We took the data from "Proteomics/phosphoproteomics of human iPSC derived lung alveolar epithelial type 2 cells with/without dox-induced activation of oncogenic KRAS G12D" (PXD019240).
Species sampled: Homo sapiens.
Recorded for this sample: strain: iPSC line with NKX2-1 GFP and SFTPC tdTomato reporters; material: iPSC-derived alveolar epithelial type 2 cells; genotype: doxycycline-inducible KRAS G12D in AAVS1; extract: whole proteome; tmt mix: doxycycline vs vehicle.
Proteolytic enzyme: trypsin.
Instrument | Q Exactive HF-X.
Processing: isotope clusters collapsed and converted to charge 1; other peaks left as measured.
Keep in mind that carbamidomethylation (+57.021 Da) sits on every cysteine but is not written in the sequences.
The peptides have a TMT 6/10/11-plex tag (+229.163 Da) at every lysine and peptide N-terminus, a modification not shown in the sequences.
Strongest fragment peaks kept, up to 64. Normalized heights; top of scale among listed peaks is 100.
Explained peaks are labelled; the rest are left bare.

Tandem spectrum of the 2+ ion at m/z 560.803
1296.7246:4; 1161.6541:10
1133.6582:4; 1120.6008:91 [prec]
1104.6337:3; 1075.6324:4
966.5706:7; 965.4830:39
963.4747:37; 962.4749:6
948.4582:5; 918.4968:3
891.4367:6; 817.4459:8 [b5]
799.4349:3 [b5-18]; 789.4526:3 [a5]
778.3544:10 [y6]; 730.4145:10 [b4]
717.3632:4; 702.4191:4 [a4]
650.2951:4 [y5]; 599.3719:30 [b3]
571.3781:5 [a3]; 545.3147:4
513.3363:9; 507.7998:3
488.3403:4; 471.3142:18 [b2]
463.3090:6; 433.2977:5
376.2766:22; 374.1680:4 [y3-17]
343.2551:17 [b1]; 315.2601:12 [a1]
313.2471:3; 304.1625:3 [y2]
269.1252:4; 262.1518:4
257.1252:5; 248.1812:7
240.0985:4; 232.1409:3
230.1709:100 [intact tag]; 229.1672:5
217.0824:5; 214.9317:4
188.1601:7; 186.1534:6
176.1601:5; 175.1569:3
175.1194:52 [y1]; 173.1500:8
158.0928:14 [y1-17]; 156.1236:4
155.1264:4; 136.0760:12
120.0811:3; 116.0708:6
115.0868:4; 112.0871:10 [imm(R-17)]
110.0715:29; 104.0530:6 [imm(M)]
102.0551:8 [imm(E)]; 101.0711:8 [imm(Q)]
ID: LQQMSER [strong]
Modifications: only the fixed ones | Explained intensity: 57% | Backbone bonds with an ion: 6 of 6 | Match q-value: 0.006 | Source protein: KxDL motif-containing protein 1 (KXD1, Q9BQD3) | Protein's organism: Homo sapiens | Residues whose order the peaks leave open: none